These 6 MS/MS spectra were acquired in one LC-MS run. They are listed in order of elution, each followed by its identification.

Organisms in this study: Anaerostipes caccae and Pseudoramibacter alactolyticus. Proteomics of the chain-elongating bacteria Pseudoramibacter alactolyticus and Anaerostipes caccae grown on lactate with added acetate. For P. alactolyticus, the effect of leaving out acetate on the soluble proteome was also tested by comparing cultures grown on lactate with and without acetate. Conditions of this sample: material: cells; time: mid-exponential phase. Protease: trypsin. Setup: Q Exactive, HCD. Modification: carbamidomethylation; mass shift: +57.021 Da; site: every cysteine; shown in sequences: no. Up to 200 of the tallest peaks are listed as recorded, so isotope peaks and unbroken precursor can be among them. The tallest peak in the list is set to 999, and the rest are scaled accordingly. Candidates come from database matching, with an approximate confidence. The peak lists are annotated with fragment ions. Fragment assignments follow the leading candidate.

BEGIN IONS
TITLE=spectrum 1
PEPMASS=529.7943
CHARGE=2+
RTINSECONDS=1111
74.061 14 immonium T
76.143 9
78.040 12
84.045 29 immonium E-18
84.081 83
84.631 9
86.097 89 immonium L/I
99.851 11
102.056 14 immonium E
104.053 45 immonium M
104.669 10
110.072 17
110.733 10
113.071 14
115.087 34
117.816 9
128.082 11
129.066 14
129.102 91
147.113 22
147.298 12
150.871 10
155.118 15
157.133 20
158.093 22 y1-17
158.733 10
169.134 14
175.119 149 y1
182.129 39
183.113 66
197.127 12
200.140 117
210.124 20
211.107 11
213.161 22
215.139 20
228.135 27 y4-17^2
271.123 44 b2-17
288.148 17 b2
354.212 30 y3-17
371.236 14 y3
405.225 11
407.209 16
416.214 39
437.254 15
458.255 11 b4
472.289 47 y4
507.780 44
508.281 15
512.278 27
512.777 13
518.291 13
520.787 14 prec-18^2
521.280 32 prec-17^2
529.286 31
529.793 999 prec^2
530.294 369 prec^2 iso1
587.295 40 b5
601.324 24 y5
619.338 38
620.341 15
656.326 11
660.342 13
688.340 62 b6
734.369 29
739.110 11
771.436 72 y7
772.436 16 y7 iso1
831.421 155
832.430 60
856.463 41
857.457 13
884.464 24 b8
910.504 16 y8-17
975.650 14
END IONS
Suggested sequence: MRGIETPVR
Certainty: almost certain, 99%
Calculated monoisotopic mass: 1057.5702 Da
Bonds covered: 5 of 8
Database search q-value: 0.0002

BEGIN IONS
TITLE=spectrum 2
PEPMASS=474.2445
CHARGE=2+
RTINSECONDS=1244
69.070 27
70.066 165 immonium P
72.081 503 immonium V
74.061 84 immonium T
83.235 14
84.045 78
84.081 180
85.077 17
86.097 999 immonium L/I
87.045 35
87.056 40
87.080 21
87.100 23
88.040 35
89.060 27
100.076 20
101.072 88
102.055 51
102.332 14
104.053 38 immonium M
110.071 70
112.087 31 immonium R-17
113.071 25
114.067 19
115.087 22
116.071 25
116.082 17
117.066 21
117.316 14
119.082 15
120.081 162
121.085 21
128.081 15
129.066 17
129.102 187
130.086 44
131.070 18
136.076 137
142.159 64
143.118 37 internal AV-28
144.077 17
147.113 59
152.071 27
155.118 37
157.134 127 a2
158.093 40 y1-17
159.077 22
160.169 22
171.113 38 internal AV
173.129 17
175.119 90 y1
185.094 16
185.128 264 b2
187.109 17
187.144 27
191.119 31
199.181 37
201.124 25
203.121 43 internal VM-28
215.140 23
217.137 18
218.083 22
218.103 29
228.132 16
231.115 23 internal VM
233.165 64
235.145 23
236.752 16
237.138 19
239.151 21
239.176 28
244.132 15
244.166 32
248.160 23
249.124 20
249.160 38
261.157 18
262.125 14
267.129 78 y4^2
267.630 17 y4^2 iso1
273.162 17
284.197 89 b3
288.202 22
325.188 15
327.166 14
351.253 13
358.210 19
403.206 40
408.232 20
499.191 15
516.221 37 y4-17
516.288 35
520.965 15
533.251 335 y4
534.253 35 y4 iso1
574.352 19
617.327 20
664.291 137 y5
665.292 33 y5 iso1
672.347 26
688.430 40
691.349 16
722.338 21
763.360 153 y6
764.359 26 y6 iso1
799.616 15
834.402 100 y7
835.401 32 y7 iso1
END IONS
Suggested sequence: IAVMPTCR
Certainty: almost certain, 98%
Calculated monoisotopic mass: 946.4728 Da
Bonds covered: 5 of 7
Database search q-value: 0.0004

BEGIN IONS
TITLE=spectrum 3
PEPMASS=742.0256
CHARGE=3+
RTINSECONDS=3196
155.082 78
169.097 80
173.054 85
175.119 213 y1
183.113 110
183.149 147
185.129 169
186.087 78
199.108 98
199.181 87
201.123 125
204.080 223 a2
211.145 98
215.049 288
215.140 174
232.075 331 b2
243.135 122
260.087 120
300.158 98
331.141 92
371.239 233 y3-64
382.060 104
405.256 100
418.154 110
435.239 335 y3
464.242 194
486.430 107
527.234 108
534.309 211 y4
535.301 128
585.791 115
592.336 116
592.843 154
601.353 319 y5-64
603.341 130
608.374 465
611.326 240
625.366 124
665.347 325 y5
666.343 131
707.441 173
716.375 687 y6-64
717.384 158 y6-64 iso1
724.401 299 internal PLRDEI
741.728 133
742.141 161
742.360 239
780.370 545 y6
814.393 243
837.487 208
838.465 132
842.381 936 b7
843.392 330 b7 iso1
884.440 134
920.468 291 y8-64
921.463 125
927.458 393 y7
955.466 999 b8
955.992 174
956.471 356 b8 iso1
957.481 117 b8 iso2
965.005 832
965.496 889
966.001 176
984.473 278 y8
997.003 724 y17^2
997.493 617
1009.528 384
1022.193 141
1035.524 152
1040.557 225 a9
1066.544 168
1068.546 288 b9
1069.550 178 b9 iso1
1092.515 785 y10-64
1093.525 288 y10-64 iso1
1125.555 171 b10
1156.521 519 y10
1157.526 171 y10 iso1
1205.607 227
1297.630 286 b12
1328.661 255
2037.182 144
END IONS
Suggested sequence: ACPLRDEIIGDGFDMVIM(ox)R
Certainty: almost certain, 99%
Calculated monoisotopic mass: 2223.0486 Da
Bonds covered: 12 of 18
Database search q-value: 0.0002

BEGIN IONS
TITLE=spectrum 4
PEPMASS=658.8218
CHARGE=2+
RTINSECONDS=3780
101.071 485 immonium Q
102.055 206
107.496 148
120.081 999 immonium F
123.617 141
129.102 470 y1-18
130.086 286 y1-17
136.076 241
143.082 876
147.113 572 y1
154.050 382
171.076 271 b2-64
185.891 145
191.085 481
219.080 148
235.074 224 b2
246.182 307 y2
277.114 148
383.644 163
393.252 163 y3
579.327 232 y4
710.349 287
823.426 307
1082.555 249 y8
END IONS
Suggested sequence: SM(ox)QFLDWFVK
Certainty: almost certain, 98%
Calculated monoisotopic mass: 1315.6271 Da
Bonds covered: 5 of 9
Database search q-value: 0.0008

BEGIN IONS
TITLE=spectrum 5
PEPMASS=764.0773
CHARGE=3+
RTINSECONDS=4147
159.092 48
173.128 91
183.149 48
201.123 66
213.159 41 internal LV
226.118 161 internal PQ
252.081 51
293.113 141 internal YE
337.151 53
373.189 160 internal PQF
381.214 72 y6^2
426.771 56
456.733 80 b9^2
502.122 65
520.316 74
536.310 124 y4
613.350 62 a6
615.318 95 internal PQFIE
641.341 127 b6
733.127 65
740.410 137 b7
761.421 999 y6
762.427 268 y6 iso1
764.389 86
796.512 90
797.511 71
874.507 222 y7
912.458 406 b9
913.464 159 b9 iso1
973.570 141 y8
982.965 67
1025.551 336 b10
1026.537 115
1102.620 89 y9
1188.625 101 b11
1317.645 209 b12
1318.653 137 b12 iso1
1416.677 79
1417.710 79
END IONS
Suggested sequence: VAHYGLVGDLYEVIPQFIEK
Certainty: highly likely, 90%
Calculated monoisotopic mass: 2289.2045 Da
Bonds covered: 9 of 19
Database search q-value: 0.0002

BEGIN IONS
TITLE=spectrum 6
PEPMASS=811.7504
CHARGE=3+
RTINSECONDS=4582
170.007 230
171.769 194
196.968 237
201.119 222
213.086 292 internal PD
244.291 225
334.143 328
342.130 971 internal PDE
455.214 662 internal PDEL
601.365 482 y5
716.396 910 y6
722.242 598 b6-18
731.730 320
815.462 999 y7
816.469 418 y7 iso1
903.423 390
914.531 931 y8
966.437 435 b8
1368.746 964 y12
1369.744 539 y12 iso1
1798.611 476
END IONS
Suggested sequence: EYM(ox)DQGLLVPDELVVDLVVDR
Certainty: highly likely, 90%
Calculated monoisotopic mass: 2432.2145 Da
Bonds covered: 6 of 20
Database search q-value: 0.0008